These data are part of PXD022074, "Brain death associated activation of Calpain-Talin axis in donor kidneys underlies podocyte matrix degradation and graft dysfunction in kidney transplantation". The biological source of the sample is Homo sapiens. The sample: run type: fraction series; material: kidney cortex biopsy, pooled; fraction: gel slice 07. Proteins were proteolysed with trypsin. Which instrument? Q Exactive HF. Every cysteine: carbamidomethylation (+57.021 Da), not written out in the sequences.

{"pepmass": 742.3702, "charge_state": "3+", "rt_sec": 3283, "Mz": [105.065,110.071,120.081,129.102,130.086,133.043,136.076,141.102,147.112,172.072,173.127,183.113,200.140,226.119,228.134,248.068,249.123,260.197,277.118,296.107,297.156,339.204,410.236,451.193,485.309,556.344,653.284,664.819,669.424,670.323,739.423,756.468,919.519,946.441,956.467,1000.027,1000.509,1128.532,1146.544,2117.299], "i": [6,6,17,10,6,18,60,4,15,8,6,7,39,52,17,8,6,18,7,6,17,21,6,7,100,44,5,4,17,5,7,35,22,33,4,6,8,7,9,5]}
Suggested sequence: GNDQVRFELSCYSLAPQIK 99%
Modified residues: only the fixed ones
Formula: C97H153N27O31S
Theoretical neutral mass: 2224.0947 Da
Precursor mass error: -2.6 ppm
Cleavages seen: 11 of 18
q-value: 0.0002
Order taken from the database: G1-N2, D3-R6, F7-E8, L9-S10, P16-Q17
Explained peaks:
120.081  imm F
129.102  y(1)-H2O
130.086  y(1)-NH3
133.043  imm C(cam)
136.076  imm Y
147.112  y(1)
172.072  b(2)
200.140  int. QV-CO
226.119  int. PQ
228.134  int. QV
248.068  int. SC
249.123  int. FE-CO
260.197  y(2)
277.118  int. FE
297.156  int. APQ
339.204  int. PQI
485.309  y(4)
556.344  y(5)
669.424  y(6)
670.323  b(6)
739.423  y(7)-NH3
756.468  y(7)
919.519  y(8)
946.441  b(8)
1128.532  b(10)-H2O
1146.544  b(10)